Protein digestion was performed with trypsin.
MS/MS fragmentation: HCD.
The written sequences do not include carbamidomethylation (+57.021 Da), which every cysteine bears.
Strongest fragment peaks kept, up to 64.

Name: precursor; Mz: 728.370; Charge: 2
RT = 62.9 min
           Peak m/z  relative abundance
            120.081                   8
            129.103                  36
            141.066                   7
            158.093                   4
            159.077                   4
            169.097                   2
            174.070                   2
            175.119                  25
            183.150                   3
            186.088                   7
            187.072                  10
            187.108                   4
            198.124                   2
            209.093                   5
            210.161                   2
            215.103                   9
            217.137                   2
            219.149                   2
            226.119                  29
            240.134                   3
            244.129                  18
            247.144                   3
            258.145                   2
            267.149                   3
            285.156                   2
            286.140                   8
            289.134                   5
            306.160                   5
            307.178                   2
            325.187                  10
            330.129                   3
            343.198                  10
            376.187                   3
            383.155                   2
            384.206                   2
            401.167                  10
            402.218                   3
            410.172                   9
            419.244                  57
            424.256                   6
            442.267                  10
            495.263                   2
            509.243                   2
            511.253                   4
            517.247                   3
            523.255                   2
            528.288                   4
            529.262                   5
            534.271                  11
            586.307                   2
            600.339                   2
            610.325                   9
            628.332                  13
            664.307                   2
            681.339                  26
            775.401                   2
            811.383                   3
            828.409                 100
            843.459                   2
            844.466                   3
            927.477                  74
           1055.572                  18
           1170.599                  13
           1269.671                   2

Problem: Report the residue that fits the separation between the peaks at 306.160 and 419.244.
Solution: The distance between the peaks is 113.084, which fits the residue mass of leucine or isoleucine (L/I), 113.084.

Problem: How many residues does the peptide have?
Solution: 12 residues long.

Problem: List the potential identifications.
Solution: AN(+0.98)VDKVFFDLMR
Confidence: high
Competing matches: none close

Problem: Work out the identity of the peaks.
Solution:
* 175.119 = y1
* 306.160 = y2
* 419.244 = y3
* 534.271 = y4
* 681.339 = y5
* 828.409 = y6
* 927.477 = y7
* 1055.572 = y8
* 528.288 = y8++
* 1170.599 = y9
* 1269.671 = y10
* 187.072 = b2
* 286.140 = b3
* 401.167 = b4
* 529.262 = b5
* 628.332 = b6
* 775.401 = b7
* 158.093 = y1-NH3
* 289.134 = y2-NH3
* 402.218 = y3-NH3
* 517.247 = y4-NH3
* 664.307 = y5-NH3
* 811.383 = y6-NH3
* 383.155 = b4-H2O
* 511.253 = b5-H2O
* 610.325 = b6-H2O
* 159.077 = a2
* 258.145 = a3
* 600.339 = a6
* 187.108 = internal-N(+0.98)V-CO
* 215.103 = internal-N(+0.98)V
* 219.149 = internal-VF-CO
* 244.129 = internal-DK
* 247.144 = internal-VF
* 330.129 = internal-N(+0.98)VD
* 343.198 = internal-VDK
* 376.187 = internal-FDL
* 410.172 = internal-FFD
* 442.267 = internal-VDKV
* 509.243 = internal-VFFD
* 523.255 = internal-FFDL
* 120.081 = immonium F

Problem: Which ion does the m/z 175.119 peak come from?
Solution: The peak at m/z 175.119 is y1: the last residue (R), charge 1+.

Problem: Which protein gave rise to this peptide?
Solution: Ras-related protein Ral-A (RALA, P11233), residues 162 to 173; number of other genes with the same peptide: 1.

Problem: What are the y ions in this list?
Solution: y1, y2, y3, y4, y5, y6, y7, y8, y9 and y10.